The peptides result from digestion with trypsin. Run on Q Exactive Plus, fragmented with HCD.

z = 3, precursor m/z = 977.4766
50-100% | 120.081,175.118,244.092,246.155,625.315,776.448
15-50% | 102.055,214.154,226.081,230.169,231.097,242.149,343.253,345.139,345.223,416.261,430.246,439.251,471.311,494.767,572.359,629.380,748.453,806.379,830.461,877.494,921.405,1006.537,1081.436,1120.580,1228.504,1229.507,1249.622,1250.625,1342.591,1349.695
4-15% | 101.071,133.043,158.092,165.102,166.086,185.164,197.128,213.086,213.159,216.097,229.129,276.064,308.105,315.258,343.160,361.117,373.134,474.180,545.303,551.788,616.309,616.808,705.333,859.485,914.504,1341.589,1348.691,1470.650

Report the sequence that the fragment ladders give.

From precursor m/z 977.4766 and charge 3+, the neutral mass comes to 2929.408 Da.

The y series goes from the C-terminus, and its starting value is water plus a proton (19.018):
y1 175.118: +156.100 = R
y2 246.155: +71.037 = A
y3 345.223: +99.068 = V
y4 416.261: +71.038 = A
y5 545.303: +129.042 = E
y6 705.333: +160.030 = C(+57.02)
y7 806.379: +101.046 = T
y8 921.405: +115.026 = D
y9 1081.436: +160.031 = C(+57.02)
y10 1228.504: +147.068 = F
y11 1341.589: +113.085 = L/I
From the end of the y ladder to the whole peptide (MH+): 1588.83 = residues left unassigned

b ions: N-terminus first, starting mass one proton (1.007):
b1 343.253: +342.246 = L/I with the terminal +229.16
b2 471.311: +128.058 = Q
b3 572.359: +101.048 = T
b4 629.380: +57.021 = G
b5 776.448: +147.068 = F
b6 877.494: +101.046 = T
b7 1006.537: +129.043 = E
b8 1120.580: +114.043 = N
b9 1249.622: +129.042 = E
b10 1348.691: +99.069 = V

From b 1348.691, y 1341.589 and the neutral mass: 241.14 = possibly L/I + Q (order not shown)

Partial sequence: (tmt)-LQTGFTENEV(241.14 Da)LFC(cam)DTC(cam)EAVAR. Each L may be isoleucine.

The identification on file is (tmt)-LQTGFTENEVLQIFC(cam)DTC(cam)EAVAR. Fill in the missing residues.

- LQ: calculated 241.143, observed 241.14
The whole peptide comes to 2929.415 Da, against 2929.408 measured.

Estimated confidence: confident, 99%
Fragment ions: 776.448 b5, 244.092 internal EN, 175.118 y1, 120.081 immonium F, 246.155 y2, 1229.507 y10 iso1, 242.149 internal LQ, 1228.504 y10, 226.081 internal EN-H2O, 1006.537 b7, 806.379 y7, 1250.625 b9 iso1, 629.380 b4, 471.311 b2, 1249.622 b9, 877.494 b6, 416.261 y4, 1081.436 y9, 230.169 cleaved tag, 343.253 b1, 102.055 immonium E, 345.223 y3, 921.405 y8, 572.359 b3, 1342.591 y11 iso1, 1120.580 b8, 345.139 internal TEN, 214.154 internal LQ-CO, 1349.695 b10 iso1, 748.453 a5, 231.097 internal TE, 1348.691 b10, 1341.589 y11, 705.333 y6, 133.043 immonium C(cam), 343.160 internal NEV, 185.164 internal VL-CO, 216.097 internal EN-CO, 229.129 y2-NH3, 158.092 y1-NH3, 373.134 internal ENE, 213.086 internal TE-H2O, 361.117 internal C(cam)EA, 545.303 y5, 213.159 internal VL, 101.071 immonium Q, 315.258 a1, 308.105 internal FC(cam), 859.485 b6-H2O, 474.180 internal TENE, 276.064 internal C(cam)D